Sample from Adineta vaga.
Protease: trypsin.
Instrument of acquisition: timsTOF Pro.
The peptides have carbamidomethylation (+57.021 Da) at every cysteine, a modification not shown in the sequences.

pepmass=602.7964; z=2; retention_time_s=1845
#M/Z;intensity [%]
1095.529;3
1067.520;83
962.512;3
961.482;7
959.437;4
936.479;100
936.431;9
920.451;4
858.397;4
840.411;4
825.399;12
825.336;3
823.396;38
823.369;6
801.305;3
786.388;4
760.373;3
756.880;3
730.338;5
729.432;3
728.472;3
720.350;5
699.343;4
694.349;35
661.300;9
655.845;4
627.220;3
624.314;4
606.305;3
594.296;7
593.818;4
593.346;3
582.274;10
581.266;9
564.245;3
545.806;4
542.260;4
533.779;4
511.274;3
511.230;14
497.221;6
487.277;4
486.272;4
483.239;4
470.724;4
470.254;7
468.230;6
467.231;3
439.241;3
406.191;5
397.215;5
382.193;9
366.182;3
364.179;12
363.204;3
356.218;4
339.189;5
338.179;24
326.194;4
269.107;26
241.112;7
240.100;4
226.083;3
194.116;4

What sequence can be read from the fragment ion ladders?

Precursor (2+) at m/z 602.7964: neutral mass 1203.578 Da.

The y series goes from the C-terminus, and its starting value is water plus a proton (19.018):
y2 338.179: +319.161 = a gap that may be R + Y (this step gives no order)
y3 467.231: +129.052 = E
y4 581.266: +114.035 = N
y5 694.349: +113.083 = L/I
y6 823.396: +129.047 = E
y7 936.479: +113.083 = L/I
y8 1067.520: +131.041 = M
From the last y ion to the whole peptide (MH+): 137.07 = H

The b series is read from the N-terminus and starts from a proton (1.007):
b2 269.107: +268.100 = a gap that may be H + M (this step gives no order)
b3 382.193: +113.086 = L/I
b4 511.230: +129.037 = E
b5 624.314: +113.084 = L/I

Combined: HMLELNE[gap 319.161]. These steps give only the mass of each gap. L stands for leucine or isoleucine, which have the same mass.

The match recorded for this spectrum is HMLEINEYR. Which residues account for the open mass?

- YR: calculated 319.164, observed 319.161
The whole peptide comes to 1203.571 Da, against 1203.578 measured.

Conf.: 99%
Assigned peaks: 338.179 (y2), 467.231 (y3), 581.266 (y4), 694.349 (y5), 823.396 (y6), 936.479 (y7), 1067.520 (y8), 269.107 (b2), 382.193 (b3), 511.230 (b4), 624.314 (b5), 564.245 (y4-NH3), 364.179 (b3-H2O), 606.305 (b5-H2O), 720.350 (b6-H2O), 241.112 (a2), 483.239 (a4), 356.218 (int(LEI))